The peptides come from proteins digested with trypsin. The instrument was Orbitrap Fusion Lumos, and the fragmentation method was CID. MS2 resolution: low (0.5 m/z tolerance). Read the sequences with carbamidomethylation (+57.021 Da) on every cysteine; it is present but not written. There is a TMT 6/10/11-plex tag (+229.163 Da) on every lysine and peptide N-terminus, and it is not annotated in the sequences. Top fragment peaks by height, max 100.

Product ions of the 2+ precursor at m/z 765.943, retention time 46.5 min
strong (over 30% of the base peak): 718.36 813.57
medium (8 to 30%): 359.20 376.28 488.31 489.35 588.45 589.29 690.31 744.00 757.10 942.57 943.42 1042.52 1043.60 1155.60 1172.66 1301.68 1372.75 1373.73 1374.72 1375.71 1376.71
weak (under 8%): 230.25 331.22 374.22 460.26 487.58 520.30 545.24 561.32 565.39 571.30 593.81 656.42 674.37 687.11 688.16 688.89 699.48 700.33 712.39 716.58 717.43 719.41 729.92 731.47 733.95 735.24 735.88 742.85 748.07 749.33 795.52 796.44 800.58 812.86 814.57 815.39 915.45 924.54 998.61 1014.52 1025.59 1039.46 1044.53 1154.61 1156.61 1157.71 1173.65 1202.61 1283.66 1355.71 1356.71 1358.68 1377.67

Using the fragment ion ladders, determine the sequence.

The precursor at m/z 765.943 with charge 2+ has a neutral mass of 1529.871 Da.

Here is the y series, read from the C-terminus and starting from water plus a proton (19.018):
y1 376.28: +357.26 = K(+229.16)
y2 489.35: +113.07 = L/I
y3 588.45: +99.10 = V
y4 716.58: +128.13 = Q
y5 813.57: +96.99 = P
y6 942.57: +129.00 = E
y7 1043.60: +101.03 = T
y8 1172.66: +129.06 = E
What is left from the last y ion to MH+: 358.22 = E with the terminal +229.16

In the b series, reading runs from the N-terminus and begins at a proton (1.007):
b1 359.20: +358.19 = E with the terminal +229.16
b2 488.31: +129.11 = E
b3 589.29: +100.98 = T
b4 718.36: +129.07 = E
b6 943.42: +225.06 = tentatively P + Q, order unknown
b7 1042.52: +99.10 = V
b8 1155.60: +113.08 = L/I
Final b -> MH+ less water: 357.27 = K(+229.16)

The matching peptide is EETEPQVLK; 1529.871 Da is its calculated mass. The masses do not tell L from I, so that choice is not read from the ladders.

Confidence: 99%
Peak identities: 331.22 -> a1 | 359.20 -> b1 | 376.28 -> y1 | 460.26 -> a2 | 488.31 -> b2 | 489.35 -> y2 | 561.32 -> a3 | 571.30 -> b3-H2O | 588.45 -> y3 | 589.29 -> b3 | 690.31 -> a4 | 700.33 -> b4-H2O | 716.58 -> y4 | 718.36 -> b4 | 719.41 -> b4 iso1 | 757.10 -> precursor-H2O^2 | 813.57 -> y5 | 814.57 -> y5 iso1 | 915.45 -> a6 | 924.54 -> y6-H2O | 942.57 -> y6 | 943.42 -> b6 | 1014.52 -> a7 | 1042.52 -> b7 | 1043.60 -> y7 | 1044.53 -> y7 iso1 | 1154.61 -> y8-H2O | 1155.60 -> b8 | 1156.61 -> b8 iso1 | 1172.66 -> y8 | 1173.65 -> y8 iso1